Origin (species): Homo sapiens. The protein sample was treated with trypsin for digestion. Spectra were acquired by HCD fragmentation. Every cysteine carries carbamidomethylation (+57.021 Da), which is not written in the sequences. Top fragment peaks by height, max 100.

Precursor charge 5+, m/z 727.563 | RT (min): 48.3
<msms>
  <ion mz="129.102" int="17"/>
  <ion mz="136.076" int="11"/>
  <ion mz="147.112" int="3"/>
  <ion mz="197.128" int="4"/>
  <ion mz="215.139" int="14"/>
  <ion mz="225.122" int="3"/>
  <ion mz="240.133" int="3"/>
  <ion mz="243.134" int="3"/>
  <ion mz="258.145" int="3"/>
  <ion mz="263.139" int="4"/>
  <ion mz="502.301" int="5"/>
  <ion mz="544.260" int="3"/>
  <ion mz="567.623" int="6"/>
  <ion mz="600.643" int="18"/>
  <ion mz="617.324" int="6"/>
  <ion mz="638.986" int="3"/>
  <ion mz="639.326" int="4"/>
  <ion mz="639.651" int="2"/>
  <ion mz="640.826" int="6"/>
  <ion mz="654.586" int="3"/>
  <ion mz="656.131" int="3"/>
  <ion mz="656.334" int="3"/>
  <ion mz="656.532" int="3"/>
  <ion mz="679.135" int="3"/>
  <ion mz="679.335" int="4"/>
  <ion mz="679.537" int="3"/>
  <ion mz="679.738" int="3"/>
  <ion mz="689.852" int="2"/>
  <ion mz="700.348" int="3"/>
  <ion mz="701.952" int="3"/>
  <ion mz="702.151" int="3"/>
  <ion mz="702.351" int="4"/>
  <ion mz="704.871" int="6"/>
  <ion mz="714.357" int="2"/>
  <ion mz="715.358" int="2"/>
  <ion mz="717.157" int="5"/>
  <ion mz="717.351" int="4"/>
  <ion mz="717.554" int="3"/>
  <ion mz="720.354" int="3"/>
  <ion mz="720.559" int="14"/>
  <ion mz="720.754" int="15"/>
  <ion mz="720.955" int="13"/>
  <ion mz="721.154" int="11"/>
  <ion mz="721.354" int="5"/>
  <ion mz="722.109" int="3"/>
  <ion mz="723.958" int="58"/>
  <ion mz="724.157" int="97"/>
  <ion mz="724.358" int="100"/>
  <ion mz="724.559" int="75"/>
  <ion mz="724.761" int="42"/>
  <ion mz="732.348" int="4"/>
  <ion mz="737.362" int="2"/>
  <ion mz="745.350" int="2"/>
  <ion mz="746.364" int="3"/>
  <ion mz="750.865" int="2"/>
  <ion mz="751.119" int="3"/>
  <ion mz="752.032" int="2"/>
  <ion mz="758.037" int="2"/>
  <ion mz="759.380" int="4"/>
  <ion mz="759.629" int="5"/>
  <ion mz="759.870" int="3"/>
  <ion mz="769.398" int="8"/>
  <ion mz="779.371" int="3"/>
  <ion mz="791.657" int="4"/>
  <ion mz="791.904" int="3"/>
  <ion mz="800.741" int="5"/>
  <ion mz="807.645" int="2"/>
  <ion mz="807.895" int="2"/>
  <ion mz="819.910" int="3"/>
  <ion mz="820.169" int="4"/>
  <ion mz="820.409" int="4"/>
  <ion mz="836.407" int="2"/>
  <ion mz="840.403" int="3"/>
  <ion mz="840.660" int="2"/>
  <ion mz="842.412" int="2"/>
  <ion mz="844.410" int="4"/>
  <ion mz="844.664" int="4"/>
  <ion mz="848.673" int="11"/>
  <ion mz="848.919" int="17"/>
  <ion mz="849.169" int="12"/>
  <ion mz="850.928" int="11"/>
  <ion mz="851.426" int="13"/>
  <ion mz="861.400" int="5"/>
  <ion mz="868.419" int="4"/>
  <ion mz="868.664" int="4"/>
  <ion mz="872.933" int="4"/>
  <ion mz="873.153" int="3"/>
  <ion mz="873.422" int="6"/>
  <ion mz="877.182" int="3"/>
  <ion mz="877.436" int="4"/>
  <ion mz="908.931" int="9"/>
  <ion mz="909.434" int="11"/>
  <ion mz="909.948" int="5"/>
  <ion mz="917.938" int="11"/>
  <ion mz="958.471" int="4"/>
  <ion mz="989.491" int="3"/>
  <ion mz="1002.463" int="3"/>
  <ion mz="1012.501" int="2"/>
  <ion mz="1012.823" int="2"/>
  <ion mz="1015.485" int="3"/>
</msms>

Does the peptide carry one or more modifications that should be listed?
No, none to report.

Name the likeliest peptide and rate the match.
1. ELDNKYQETLKEIDDVYEKYKKEDDLNQK - 0.99

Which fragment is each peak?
{"147.112": "y1 +K", "502.301": "y4 +LNQ", "617.324": "y5 +D", "732.348": "y6 +D", "861.400": "y7 +E", "989.491": "y8 +K", "640.826": "y10^2 +YK", "704.871": "y11^2 +K", "769.398": "y12^2 +E", "850.928": "y13^2 +Y", "567.623": "y13^3", "600.643": "y14^3 +V", "638.986": "y15^3 +D", "1015.485": "y16^2 +D", "758.037": "y18^3 +EI", "800.741": "y19^3 +K", "656.131": "y26^5", "679.135": "y27^5 +D", "243.134": "b2 +EL", "746.364": "b12^2", "917.938": "b15^2 +IDD", "129.102": "y1-H2O", "258.145": "y2-NH3", "842.412": "y13-NH3^2", "225.122": "b2-H2O", "745.350": "b6-H2O", "1002.463": "b8-H2O", "737.362": "b12-H2O^2", "851.426": "b14-H2O^2", "908.931": "b15-H2O^2", "909.434": "b15-NH3^2", "958.471": "b16-H2O^2", "215.139": "a2", "723.958": "parent-H2O^5", "724.157": "parent-NH3^5", "263.139": "VY internal", "136.076": "immonium Y", "639.326": "y15^3 isotope", "656.334": "y26^5 isotope", "656.532": "y26^5 2nd isotope", "679.335": "y27^5 isotope", "679.537": "y27^5 2nd isotope", "679.738": "y27^5 3rd isotope", "724.358": "parent-NH3^5 isotope", "724.559": "parent-NH3^5 2nd isotope", "724.761": "parent-NH3^5 3rd isotope"}